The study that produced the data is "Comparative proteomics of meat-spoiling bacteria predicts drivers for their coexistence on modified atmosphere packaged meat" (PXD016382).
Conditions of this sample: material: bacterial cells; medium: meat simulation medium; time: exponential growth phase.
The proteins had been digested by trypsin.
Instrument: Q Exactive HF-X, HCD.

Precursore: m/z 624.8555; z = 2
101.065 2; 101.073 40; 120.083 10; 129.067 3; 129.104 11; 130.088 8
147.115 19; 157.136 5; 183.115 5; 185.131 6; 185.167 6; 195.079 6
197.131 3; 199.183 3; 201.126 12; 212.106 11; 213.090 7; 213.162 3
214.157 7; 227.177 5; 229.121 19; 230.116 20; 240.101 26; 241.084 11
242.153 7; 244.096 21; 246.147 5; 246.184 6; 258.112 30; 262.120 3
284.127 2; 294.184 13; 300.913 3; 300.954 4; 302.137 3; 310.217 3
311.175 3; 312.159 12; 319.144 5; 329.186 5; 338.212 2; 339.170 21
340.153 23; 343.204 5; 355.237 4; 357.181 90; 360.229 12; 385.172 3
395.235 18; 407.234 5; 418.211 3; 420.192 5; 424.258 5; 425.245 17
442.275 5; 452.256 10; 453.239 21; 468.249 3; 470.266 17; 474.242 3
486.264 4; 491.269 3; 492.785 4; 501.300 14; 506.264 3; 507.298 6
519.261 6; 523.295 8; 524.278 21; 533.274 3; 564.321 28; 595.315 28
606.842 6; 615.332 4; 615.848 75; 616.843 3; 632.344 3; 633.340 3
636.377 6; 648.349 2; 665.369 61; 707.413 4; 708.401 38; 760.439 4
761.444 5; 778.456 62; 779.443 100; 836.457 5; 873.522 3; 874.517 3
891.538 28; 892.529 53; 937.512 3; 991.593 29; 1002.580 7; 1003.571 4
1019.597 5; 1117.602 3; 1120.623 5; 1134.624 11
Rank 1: QEVIALAETFK
Match confidence: very high
PTMs: none
Chemical formula: C57H93N13O18
Precursor error: +16.2 ppm
Explained intensity: 63%
Bonds covered: 9 of 10
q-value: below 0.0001
Identified fragments:
- 101.073: a1
- 120.083: imm. F
- 129.104: y1-H2O
- 130.088: y1-NH3
- 147.115: y1
- 157.136: IA-CO internal
- 185.131: IA internal
- 185.167: VI-CO internal
- 201.126: EV-CO internal
- 213.162: VI internal
- 229.121: EV internal
- 230.116: a2
- 240.101: b2-H2O
- 241.084: b2-NH3
- 258.112: b2
- 284.127: AET-H2O internal
- 294.184: y2
- 302.137: AET internal
- 329.186: a3
- 339.170: b3-H2O
- 340.153: b3-NH3
- 357.181: b3
- 395.235: y3
- 452.256: b4-H2O
- 453.239: b4-NH3
- 470.266: b4
- 506.264: y4-H2O
- 523.295: b5-H2O
- 524.278: y4
- 595.315: y5
- 615.848: p-H2O(2+)
- 636.377: b6-H2O
- 707.413: b7-H2O
- 708.401: y6
- 779.443: y7
- 836.457: b8-H2O
- 874.517: y8-H2O
- 892.529: y8
- 937.512: b9-H2O
- 991.593: y9